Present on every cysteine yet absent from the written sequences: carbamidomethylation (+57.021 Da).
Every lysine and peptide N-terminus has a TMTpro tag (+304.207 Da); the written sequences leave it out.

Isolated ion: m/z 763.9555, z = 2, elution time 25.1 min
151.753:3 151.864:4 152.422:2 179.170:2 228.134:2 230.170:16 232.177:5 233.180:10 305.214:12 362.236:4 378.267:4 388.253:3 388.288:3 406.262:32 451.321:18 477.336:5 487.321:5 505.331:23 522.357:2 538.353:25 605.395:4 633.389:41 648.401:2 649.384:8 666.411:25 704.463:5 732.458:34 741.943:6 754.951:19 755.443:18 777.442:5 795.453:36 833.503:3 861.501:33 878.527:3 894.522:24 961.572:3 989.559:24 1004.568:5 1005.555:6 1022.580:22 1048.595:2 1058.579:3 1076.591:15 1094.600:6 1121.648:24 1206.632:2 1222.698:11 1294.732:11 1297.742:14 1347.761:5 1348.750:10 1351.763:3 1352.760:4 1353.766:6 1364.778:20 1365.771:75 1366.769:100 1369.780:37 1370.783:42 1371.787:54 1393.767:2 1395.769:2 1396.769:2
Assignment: TVQVEQSK
Conf.: almost certain, 99%
Molecular formula: C54[13C]14H117N13[15N]4O21
Calculated monoisotopic mass: 1525.8961 Da
Share of listed intensity explained: 51%
Protein match: Septin-7 (Septin7, O55131)
Neutral mass: 1525.896 Da
Order not shown by the fragments: none
Identified fragments:
228.13 → int. VQ
305.21 → whole tag
378.27 → a1+
406.26 → b1+
451.32 → y1+
477.34 → a2+
487.32 → b2-H2O+
505.33 → b2+
538.35 → y2+
605.40 → a3+
633.39 → b3+
648.40 → y3-H2O+
649.38 → y3-NH3+
666.41 → y3+
704.46 → a4+
732.46 → b4+
754.95 → precursor-H2O++
755.44 → precursor-NH3++
777.44 → y4-H2O+
795.45 → y4+
833.50 → a5+
861.50 → b5+
894.52 → y5+
989.56 → b6+
1004.57 → y6-H2O+
1005.56 → y6-NH3+
1022.58 → y6+
1048.60 → a7+
1058.58 → b7-H2O+
1076.59 → b7+
1121.65 → y7+

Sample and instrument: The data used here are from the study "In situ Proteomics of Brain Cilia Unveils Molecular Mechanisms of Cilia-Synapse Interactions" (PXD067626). In terms of species, the sample is from Mus musculus. Recorded for this sample: extract: streptavidin-enriched biotinylated proteins; fraction: fraction 5. Enzyme: trypsin. Peptide fragmentation: HCD.